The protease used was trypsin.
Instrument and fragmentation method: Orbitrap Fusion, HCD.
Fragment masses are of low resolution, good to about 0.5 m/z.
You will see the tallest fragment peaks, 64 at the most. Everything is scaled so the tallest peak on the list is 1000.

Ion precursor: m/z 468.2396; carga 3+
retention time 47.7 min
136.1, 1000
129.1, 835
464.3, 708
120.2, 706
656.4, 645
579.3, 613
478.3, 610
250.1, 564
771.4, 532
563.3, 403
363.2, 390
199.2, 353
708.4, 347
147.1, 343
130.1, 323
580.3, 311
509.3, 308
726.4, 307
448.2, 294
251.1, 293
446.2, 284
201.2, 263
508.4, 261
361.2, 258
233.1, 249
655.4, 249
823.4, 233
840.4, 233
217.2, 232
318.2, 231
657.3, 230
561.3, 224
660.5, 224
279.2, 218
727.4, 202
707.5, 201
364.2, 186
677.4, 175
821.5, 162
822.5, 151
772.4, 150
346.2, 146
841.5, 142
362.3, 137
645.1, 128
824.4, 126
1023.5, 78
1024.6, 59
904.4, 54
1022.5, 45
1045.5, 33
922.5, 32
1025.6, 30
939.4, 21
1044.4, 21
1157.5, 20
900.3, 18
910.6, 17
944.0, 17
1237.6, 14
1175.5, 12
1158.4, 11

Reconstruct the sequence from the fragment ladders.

The neutral mass calculated from the precursor m/z 468.2396 and charge 3+ is 1401.697 Da.

y ladder as read from the C-terminus, with water plus a proton (19.018) as the base:
y1 147.1: +128.1 = K/Q
y2 250.1: +103.0 = C
y3 363.2: +113.1 = L/I
y4 478.3: +115.1 = D
y5 579.3: +101.0 = T
y6 726.4: +147.1 = F
y7 840.4: +114.0 = N
y8 939.4: +99.0 = V
From the final y ion to the whole peptide (MH+): 463.3 = residues not identified by this step

b ions: N-terminus first, starting mass one proton (1.007):
b(n) 464.3: +463.3 = residues not identified by this step
b(n) 563.3: +99.0 = V
b(n) 677.4: +114.1 = N

These steps get as far as <463.3>VNFTDLC(K/Q), leaving the gaps open. Any L could be I.

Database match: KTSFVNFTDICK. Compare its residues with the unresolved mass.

463.3 Da is KTSF, whose residues add up to 463.243.
Calculated mass 1401.696 Da; observed 1401.697 Da.

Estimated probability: 99%
Peaks accounted for:
120.2 → Imm-F
129.1 → y1-H2O
147.1 → y1
233.1 → y2-NH3 or b4²⁺
250.1 → y2
346.2 → y3-NH3
363.2 → y3
446.2 → b4-H2O
464.3 → b4
478.3 → y4
561.3 → y5-H2O
563.3 → b5
579.3 → y5
580.3 → y5+i
677.4 → b6
726.4 → y6
823.4 → y7-NH3
840.4 → y7
841.5 → y7+i
922.5 → y8-NH3
939.4 → y8
1022.5 → b9-H2O
1023.5 → b9-NH3
1024.6 → b9-NH3+i